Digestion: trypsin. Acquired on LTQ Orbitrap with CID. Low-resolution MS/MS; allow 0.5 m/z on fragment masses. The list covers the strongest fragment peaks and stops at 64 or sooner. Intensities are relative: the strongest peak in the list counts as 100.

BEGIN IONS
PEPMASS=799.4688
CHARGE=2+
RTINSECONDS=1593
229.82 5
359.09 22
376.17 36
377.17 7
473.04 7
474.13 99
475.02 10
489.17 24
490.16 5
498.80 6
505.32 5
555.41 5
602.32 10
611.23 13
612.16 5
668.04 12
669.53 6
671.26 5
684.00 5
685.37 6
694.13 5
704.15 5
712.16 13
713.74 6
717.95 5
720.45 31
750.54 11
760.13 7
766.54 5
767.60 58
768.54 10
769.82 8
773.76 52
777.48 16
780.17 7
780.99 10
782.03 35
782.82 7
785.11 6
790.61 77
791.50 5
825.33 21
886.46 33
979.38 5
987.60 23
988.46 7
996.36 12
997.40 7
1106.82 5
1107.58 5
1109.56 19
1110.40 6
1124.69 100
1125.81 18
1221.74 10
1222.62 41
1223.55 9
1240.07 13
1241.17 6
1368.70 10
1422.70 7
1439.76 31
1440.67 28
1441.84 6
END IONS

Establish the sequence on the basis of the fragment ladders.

In neutral form, the 2+ precursor at m/z 799.4688 has a mass of 1596.923 Da.

The y series goes from the C-terminus, and its starting value is water plus a proton (19.018):
y1 376.17: +357.15 = K(+229.16)
y2 489.17: +113.00 = L/I
y3 602.32: +113.15 = L/I
y5 773.76: +171.44 = maybe G + N; order not shown
y6 886.46: +112.70 = L/I
y7 987.60: +101.14 = T
y8 1124.69: +137.09 = H
Remaining mass between the last y ion and MH+: 473.24 = maybe D + E, or F + P, or L/I + M, or M(+15.99) + P, after taking off the terminal +229.16; order not shown

The b series is read from the N-terminus and starts from a proton (1.007):
b1 359.09: +358.08 = E with the terminal +229.16
b2 474.13: +115.04 = D
b3 611.23: +137.10 = H
b4 712.16: +100.93 = T
b5 825.33: +113.17 = L/I
b7 996.36: +171.03 = maybe G + N; order not shown
b8 1109.56: +113.20 = L/I
b9 1222.62: +113.06 = L/I
The whole peptide (MH+ - H2O) lies 357.30 above the last b ion, matching K(+229.16)

Putting the steps together: [TMT6plex]-EDHTL[gap 171.03]LLK[TMT6plex]. This is not a full sequence. Mass does not tell L from I, so L stands for either.

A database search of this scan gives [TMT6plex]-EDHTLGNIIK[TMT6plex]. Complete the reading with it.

171.03: GN, 171.064 by calculation
Peptide mass: 1596.924 Da (calculated).

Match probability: 0.99
Interpreted peaks:
b1	359.09
y1	376.17
y1 iso1	377.17
b2	474.13
b2 iso1	475.02
y2	489.17
y2 iso1	490.16
y3	602.32
b3	611.23
b3 iso1	612.16
b4-18	694.13
b4	712.16
y5	773.76
p-18^2	790.61
b5	825.33
y6	886.46
b7-17	979.38
y7	987.60
y7 iso1	988.46
b7	996.36
b7 iso1	997.40
y8-17	1107.58
b8	1109.56
b8 iso1	1110.40
y8	1124.69
y8 iso1	1125.81
y9-18	1221.74
b9	1222.62
b9 iso1	1223.55